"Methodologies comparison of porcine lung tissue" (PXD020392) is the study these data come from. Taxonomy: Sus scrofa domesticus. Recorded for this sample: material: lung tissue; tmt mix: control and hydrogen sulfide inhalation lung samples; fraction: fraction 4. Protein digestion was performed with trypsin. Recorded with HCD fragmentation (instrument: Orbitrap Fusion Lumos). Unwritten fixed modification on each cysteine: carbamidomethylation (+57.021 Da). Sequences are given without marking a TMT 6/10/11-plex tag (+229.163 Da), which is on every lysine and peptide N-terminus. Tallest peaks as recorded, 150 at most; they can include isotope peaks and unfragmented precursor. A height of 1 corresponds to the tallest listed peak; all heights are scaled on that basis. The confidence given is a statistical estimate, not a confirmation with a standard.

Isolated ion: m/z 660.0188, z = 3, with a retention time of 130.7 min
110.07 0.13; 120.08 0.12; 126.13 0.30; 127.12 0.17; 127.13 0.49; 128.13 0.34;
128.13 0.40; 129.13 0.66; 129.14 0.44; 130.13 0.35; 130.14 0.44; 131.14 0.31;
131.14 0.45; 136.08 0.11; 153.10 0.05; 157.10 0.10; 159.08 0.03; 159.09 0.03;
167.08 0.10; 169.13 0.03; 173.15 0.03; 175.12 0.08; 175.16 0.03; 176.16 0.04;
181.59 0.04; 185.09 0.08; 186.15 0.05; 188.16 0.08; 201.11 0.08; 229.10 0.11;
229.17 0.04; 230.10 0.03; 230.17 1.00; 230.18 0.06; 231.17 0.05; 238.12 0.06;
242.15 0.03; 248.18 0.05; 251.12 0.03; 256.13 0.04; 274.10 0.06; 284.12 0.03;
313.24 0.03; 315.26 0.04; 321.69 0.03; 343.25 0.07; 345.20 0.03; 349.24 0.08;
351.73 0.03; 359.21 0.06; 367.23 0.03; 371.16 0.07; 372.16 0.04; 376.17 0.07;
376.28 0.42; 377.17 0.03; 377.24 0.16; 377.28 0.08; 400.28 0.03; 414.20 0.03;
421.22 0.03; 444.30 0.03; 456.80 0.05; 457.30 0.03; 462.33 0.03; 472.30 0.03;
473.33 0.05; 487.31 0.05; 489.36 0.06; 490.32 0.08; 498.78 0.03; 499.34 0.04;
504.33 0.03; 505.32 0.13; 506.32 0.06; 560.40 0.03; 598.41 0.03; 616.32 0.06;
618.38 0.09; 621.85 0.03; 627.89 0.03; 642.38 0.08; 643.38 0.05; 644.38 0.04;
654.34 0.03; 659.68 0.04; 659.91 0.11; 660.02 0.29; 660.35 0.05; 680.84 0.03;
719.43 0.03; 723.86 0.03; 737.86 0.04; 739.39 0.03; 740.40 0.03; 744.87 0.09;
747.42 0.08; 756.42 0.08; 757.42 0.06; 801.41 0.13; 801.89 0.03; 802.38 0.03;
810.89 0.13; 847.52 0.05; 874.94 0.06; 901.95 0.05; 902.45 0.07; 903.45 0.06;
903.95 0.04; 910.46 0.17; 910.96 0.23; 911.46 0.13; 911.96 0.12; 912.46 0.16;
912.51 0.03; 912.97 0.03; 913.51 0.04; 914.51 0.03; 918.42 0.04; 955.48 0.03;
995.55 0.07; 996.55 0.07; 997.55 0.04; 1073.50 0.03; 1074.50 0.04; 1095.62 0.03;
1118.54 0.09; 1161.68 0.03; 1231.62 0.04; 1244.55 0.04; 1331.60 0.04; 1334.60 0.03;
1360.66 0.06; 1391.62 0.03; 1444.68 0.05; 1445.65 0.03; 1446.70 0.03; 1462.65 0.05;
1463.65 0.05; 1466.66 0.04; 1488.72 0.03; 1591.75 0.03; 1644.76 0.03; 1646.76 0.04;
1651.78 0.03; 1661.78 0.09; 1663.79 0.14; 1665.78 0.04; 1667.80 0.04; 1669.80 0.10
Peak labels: none
Peptide candidates: no reliable match
Precursor neutral mass: 1977.035 Da